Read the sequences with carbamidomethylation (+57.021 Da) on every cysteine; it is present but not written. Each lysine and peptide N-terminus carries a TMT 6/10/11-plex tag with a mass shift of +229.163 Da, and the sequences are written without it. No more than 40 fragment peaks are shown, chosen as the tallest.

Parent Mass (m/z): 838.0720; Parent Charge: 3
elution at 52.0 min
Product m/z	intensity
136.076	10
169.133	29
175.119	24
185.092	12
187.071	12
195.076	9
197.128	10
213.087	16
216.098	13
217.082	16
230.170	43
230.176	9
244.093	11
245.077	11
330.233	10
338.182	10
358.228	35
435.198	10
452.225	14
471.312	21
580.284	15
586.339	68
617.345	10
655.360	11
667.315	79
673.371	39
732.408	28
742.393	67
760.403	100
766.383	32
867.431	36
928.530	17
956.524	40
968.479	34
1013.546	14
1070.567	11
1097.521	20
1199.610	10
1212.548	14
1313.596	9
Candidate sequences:
1) QIDSSPVGGETDETTVSQNYR	99%
Mods: only the fixed ones
Elemental formula: C101[13C]4H167N28[15N]O42
Calculated monoisotopic mass: 2511.1928 Da
Error: +0.5 ppm
Explained intensity: 95%
Bonds covered: 19 of 20
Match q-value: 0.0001
Species: Homo sapiens
Observed mass: 2511.194 Da
Residues the ladder does not order: P6-V7
Fragment assignments: 136.08 imm(Y); 169.13 int(PV-CO); 175.12 y1; 185.09 int(SP); 187.07 int(GE); 197.13 int(PV); 216.10 int(SQ); 217.08 int(TD); 230.17 whole tag; 244.09 int(GGE); 245.08 int(DE); 330.23 a1; 338.18 y2; 358.23 b1; 435.20 y3-NH3; 452.23 y3; 471.31 b2; 580.28 y4; 586.34 b3; 655.36 b4-H2O; 667.32 y5; 673.37 b4; 732.41 a5; 742.39 b5-H2O; 760.40 b5; 766.38 y6; 867.43 y7; 928.53 a7; 956.52 b7; 968.48 y8; 1013.55 b8; 1070.57 b9; 1097.52 y9; 1199.61 b10; 1212.55 y10; 1313.60 y11

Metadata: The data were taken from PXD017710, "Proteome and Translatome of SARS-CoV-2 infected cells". In terms of species, the sample is from Homo sapiens. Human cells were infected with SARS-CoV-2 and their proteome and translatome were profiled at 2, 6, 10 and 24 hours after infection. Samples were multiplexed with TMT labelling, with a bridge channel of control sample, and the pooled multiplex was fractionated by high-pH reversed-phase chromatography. Recorded for this sample: run type: fraction series; material: cells; fraction: 1. Protein cleavage by trypsin. Spectra were recorded on Q Exactive HF using HCD fragmentation.